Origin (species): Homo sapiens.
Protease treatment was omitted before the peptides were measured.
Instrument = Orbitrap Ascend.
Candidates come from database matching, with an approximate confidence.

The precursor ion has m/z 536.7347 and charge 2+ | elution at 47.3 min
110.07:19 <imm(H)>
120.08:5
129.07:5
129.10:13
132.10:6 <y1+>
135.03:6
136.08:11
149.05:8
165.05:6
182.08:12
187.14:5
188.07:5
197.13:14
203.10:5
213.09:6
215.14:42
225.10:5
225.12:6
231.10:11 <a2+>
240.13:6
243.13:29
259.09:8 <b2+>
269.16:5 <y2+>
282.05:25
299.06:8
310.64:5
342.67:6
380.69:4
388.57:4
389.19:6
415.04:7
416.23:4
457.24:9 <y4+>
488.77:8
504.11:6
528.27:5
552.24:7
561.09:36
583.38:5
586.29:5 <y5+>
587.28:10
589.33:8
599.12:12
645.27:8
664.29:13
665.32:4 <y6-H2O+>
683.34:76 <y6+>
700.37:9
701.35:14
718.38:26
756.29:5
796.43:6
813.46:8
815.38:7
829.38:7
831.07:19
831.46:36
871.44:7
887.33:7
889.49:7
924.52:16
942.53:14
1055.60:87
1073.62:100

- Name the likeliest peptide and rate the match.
  EEMPETSHL
Confidence: 0.99

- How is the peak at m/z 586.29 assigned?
  The peak at m/z 586.29 is assigned to y5+, which represents the last 5 residues (ETSHL), charge 1+.

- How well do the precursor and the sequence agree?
  Theoretical m/z 536.7344; mass error +0.5 ppm.

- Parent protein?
  Serine/threonine-protein phosphatase 4 regulatory subunit 3B (PPP4R3B, Q5MIZ7), residues 123 to 131.

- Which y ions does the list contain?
  y1, y2, y4, y5 and y6.